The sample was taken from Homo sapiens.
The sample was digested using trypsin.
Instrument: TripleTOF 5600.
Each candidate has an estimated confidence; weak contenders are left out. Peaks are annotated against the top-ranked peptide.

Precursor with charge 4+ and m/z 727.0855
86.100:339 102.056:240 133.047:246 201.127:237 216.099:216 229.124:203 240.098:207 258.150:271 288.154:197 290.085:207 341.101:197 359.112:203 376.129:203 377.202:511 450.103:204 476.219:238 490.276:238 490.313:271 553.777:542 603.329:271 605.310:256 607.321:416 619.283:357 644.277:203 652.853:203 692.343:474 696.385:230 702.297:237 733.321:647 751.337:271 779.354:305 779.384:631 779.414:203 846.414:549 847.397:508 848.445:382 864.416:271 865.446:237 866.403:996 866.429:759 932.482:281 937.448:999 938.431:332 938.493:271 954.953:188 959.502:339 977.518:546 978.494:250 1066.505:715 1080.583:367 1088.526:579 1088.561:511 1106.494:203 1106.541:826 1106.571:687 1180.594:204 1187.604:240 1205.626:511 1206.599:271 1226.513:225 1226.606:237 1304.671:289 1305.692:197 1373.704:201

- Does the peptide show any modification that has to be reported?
  Yes, carbamidomethylation on C14 and carbamidomethylation on C15.

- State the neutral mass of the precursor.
  Taking the proton mass 1.00728 off the m/z and then multiplying by 4 gives 2904.313 Da.

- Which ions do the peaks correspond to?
  y9 937.45
y8 866.40
b9 1106.54
y10 1066.51
b6-H2O 733.32
y7 779.38
b9-H2O 1088.53
b7-H2O 846.41
b8 977.52
b9²⁺ 553.78
y3 377.20
b10 1205.63
b7-NH3 847.40
y6 692.34
b5-H2O 619.28
b8-H2O 959.50
b11 1304.67
b6 751.34
b7 864.42
y5 605.31
a1 102.06
b10-H2O 1187.60
y11 1226.51
int. SQ 216.10
b2-H2O 240.10
int. SQC[+57.0215] 376.13
b11²⁺ 652.85
b12-H2O 1373.70

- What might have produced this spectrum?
  EQELHNLLEVVSQC[+57.0215]C[+57.0215]EASSSDITEK
Est. probability: 99%

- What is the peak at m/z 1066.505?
  m/z 1066.505 is assigned as y10, that is, the last 10 residues (EASSSDITEK), charge 1+.

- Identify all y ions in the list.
  y3, y5, y6, y7, y8, y9, y10 and y11.